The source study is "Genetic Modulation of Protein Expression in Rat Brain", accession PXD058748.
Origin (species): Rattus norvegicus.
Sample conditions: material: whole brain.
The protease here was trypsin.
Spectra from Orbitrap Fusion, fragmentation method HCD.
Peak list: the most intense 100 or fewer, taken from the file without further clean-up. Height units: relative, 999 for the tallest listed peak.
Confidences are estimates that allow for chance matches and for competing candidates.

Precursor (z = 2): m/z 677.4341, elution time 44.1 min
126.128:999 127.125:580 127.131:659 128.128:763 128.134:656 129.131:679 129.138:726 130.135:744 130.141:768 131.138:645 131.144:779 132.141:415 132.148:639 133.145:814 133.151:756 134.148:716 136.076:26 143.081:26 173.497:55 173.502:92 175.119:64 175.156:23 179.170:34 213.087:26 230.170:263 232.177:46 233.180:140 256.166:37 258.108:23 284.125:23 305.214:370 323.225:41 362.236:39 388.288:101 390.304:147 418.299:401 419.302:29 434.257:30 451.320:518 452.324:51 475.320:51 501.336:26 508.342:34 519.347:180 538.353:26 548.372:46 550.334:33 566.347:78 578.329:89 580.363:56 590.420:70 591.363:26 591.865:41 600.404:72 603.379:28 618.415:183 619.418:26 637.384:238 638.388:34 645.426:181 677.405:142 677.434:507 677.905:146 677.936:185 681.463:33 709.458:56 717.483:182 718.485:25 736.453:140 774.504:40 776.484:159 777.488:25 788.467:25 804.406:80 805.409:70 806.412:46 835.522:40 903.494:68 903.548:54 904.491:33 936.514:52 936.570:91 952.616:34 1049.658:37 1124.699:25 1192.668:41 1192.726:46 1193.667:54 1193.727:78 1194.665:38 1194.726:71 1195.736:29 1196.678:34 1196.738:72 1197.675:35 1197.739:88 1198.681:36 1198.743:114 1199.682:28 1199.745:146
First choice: [TMTpro]-LTVVGEK[TMTpro] - 99%
Modified residues: a TMTpro tag on the N-terminus and a TMTpro tag on K7
Theoretical neutral mass: 1352.8524 Da
Mass error: +0.9 ppm
Intensity explained: 81%
From protein: ASH2 like histone lysine methyltransferase complex subunit (Ash2l, A0A0G2JT90)
Measured neutral mass: 1352.854 Da
Residues the ladder does not order: none
Explained peaks: 451.320: y1, 580.363: y2, 637.384: y3, 736.453: y4, 835.522: y5, 936.570: y6, 418.299: b1, 519.347: b2, 618.415: b3, 717.483: b4, 774.504: b5, 903.548: b6, 501.336: b2-H2O, 600.404: b3-H2O, 390.304: a1, 590.420: a3, 677.434: p++, 256.166: int. VVG, 305.214: tag ion, 126.128: reporter, 127.125: reporter, 127.131: reporter, 128.128: reporter, 128.134: reporter, 129.131: reporter, 129.138: reporter, 130.135: reporter, 130.141: reporter, 131.138: reporter, 131.144: reporter, 132.141: reporter, 132.148: reporter, 133.145: reporter, 133.151: reporter, 134.148: reporter, 419.302: b1 iso1, 452.324: y1 iso1, 619.418: b3 iso1, 638.388: y3 iso1, 677.936: p++ iso1, 718.485: b4 iso1